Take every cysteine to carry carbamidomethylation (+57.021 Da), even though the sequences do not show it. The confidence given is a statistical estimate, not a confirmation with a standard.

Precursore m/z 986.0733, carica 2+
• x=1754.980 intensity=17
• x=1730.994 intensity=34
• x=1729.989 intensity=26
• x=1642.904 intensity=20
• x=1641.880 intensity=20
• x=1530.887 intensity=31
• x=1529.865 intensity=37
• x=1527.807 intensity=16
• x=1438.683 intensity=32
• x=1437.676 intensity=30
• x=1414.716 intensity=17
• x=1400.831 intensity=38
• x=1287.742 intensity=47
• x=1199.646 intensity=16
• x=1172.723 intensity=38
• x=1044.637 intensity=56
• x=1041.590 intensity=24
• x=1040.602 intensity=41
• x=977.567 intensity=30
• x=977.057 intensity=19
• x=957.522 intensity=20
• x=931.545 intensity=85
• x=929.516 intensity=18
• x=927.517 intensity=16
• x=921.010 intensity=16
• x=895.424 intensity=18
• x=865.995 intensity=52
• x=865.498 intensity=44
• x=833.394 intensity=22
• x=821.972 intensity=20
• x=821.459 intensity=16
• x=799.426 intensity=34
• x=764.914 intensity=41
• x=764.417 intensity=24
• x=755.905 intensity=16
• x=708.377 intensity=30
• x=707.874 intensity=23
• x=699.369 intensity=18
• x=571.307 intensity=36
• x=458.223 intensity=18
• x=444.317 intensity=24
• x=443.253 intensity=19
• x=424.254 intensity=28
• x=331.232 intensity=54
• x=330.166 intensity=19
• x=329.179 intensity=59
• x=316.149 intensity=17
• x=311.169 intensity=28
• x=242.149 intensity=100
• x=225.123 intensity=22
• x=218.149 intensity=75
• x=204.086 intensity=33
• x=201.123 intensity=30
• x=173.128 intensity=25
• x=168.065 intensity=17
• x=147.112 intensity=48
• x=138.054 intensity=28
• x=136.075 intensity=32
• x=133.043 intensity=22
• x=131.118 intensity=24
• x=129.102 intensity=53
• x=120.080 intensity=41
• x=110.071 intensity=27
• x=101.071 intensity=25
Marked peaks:
  147.112 y1 +K
  218.149 y2 +A
  331.232 y3 +L
  444.317 y4 +L
  931.545 y9
  1044.637 y10 +L
  1172.723 y11 +K
  1287.742 y12 +D
  1400.831 y13 +L
  1529.865 y14 +E
  821.972 y15^2 +L
  1729.989 y16 +S
  865.498 y16^2
  929.516 y17^2 +Q
  242.149 b2 +IQ
  329.179 b3 +S
  571.307 b5 +LE
  799.426 b7 +LD
  927.517 b8 +K
  1040.602 b9 +L
  1414.716 b13
  707.874 b13^2
  1527.807 b14 +L
  764.417 b14^2
  129.102 y1-18
  201.123 y2-17
  921.010 y17-17^2
  225.123 b2-17
  311.169 b3-18
  424.254 b4-18
  699.369 b13-17^2
  755.905 b14-17^2
  977.057 p-18^2
  977.567 p-17^2
  330.166 internal SLE
  458.223 internal QSLE
  101.071 imm(Q)
  708.377 b13^2 M+1
  764.914 b14^2 M+1
  865.995 y16^2 M+1
  1730.994 y16 M+1
What it could be: {"IQSLELDKLGTSELLLAK": "99%"}
PTMs: none
Chemical formula: C88H155N21O29
Theoretical neutral mass: 1970.1300 Da
Matched intensity: 72%
Cleavages seen: 14 of 17
Species: Homo sapiens

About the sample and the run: Sample source (organism): Homo sapiens. Experimental condition: extract: whole proteome; method: triplex SILAC (light/medium/heavy), basic reversed-phase fractionation, Q Exactive; silac mix: light lenalidomide 1 uM, medium lenalidomide 10 uM, heavy DMSO; fraction: 19. Digest: trypsin. Ions fragmented via HCD.